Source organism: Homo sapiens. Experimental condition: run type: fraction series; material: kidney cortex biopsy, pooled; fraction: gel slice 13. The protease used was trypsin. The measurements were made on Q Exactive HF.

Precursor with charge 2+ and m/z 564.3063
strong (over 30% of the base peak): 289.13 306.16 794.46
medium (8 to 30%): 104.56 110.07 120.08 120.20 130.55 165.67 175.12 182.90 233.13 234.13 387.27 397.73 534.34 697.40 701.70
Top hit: WFPYFLVR (near certain)
Mods: none
Formula: C60H78N12O10
Calculated mass: 1126.5964 Da
Matched intensity: 63%
Cleavages seen: 5 of 7
Organism: Homo sapiens
Labelled peaks:
imm. F: 120.08
y1: 175.12
a2: 306.16
y3: 387.27
y6(2+): 397.73
y4: 534.34
y5: 697.40
y6: 794.46